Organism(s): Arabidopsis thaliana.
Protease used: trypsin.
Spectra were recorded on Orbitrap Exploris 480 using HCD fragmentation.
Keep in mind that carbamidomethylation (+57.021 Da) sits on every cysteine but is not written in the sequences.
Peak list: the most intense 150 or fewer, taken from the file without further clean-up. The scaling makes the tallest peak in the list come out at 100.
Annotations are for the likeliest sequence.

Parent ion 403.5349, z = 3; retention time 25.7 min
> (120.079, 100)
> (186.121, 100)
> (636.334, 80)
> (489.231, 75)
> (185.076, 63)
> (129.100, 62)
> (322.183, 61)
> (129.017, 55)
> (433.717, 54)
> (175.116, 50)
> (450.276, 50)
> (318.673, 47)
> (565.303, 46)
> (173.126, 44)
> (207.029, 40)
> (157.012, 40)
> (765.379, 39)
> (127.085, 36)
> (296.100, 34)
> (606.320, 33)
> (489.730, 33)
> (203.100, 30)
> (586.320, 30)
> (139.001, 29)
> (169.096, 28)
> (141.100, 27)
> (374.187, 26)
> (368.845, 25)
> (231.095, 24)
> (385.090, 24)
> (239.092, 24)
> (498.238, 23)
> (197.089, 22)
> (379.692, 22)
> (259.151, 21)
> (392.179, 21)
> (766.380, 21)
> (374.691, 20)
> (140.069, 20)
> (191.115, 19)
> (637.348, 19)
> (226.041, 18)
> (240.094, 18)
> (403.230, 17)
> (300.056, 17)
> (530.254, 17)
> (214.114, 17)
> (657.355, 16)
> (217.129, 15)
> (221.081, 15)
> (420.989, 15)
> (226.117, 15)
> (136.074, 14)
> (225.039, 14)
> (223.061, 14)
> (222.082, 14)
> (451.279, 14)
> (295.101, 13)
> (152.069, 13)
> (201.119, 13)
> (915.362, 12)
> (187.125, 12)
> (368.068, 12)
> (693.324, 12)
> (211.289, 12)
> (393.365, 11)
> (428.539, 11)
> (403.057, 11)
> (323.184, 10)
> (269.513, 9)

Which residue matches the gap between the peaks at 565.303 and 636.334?
Observed 71.031, residue mass 71.037, matched to alanine (A).

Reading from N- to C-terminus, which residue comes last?
Arginine, written R.

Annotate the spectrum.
[(175.116, "y1"), (322.183, "y2"), (450.276, "y3"), (565.303, "y4"), (636.334, "y5"), (318.673, "y5^2"), (765.379, "y6"), (433.717, "y7^2"), (498.238, "y8^2"), (214.114, "b2"), (217.129, "y3-NH3^2"), (374.187, "y6-H2O^2"), (489.231, "y8-H2O^2"), (197.089, "b2-NH3"), (186.121, "a2"), (203.100, "internal-ET-CO"), (231.095, "internal-ET"), (120.079, "imm F"), (187.125, "a2+i"), (323.184, "y2+i"), (374.691, "y6-H2O^2+i"), (451.279, "y3+i"), (489.730, "y8-H2O^2+i"), (766.380, "y6+i")]

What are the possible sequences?
NVETEADKFR (prob. 99%)

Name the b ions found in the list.
b2.

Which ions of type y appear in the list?
y1, y2, y3, y4, y5, y6, y7 and y8.

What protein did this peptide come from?
ATP synthase subunit b, chloroplastic (atpF, P56759), residues 87 to 96.

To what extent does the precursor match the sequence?
Referenced to the computed m/z of 403.5350, the error is -0.4 ppm.